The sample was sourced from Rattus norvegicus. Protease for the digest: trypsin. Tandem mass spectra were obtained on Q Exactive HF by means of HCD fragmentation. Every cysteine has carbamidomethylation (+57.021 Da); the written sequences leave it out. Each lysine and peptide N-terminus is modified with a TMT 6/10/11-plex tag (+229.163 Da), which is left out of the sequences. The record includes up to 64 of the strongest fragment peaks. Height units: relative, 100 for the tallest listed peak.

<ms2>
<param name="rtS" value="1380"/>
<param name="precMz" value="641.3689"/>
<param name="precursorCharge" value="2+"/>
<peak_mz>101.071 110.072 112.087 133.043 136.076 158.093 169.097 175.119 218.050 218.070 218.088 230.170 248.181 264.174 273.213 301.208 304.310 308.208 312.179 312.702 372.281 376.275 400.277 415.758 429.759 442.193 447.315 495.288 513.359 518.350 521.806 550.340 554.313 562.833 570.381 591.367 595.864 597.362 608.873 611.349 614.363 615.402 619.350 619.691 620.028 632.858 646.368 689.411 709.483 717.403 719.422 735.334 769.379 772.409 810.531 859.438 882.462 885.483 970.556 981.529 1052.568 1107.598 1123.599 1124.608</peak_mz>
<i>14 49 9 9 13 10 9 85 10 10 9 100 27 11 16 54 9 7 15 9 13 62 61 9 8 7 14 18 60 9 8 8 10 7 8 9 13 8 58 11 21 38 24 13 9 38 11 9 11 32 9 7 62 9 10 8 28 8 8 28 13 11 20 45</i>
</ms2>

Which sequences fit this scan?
{"AVLPVTCHR": "confident"}

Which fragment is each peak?
immonium H: 110.072
immonium R-NH3: 112.087
immonium C(cam): 133.043
y1-NH3: 158.093
y1: 175.119
cleaved tag: 230.170
a1: 273.213
b1: 301.208
y2: 312.179
a2: 372.281
b2: 400.277
b3: 513.359
b8++: 554.313
prec-NH3++: 632.858
b5: 709.483
y6: 769.379
b6: 810.531
y7: 882.462
b7: 970.556
y8: 981.529